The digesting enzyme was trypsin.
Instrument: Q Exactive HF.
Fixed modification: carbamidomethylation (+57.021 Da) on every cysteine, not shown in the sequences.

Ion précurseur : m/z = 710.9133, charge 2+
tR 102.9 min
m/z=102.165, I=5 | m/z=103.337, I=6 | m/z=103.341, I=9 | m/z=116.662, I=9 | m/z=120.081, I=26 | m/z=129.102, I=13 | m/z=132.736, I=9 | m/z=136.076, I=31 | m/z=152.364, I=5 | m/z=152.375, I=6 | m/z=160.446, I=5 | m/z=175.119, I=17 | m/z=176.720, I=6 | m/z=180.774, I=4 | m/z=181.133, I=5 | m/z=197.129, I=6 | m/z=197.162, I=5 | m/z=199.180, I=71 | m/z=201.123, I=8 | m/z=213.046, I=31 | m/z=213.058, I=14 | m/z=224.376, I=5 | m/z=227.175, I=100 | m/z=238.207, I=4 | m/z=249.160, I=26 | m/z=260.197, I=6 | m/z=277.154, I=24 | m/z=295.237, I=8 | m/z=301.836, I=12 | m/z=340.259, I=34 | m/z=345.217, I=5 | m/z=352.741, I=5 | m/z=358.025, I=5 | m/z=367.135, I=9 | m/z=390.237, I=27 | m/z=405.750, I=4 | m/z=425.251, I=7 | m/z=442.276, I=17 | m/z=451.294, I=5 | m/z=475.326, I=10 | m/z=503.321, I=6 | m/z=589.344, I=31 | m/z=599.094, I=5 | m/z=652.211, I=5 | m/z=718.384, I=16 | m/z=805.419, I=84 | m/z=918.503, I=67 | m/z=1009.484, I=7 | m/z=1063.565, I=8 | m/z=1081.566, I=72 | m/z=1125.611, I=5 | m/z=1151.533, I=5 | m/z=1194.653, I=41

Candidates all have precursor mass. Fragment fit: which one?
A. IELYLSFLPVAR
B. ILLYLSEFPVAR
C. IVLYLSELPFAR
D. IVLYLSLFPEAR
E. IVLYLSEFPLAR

The answer is ILLYLSEFPVAR, option B. Count the b and y ions that match: 2 for A, 11 for B, 1 for C, 1 for D and 1 for E.

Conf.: 99%
Annotation: 120.08 = immonium F, 136.08 = immonium Y, 175.12 = y1, 197.13 = internal PV, 199.18 = a2, 201.12 = internal LS, 227.18 = b2, 249.16 = internal LY-28, 277.15 = internal LY, 340.26 = b3, 390.24 = internal LLY, 425.25 = y4-17, 442.28 = y4, 475.33 = a4, 503.32 = b4, 589.34 = y5, 718.38 = y6, 805.42 = y7, 918.50 = y8, 1063.57 = y9-18, 1081.57 = y9, 1194.65 = y10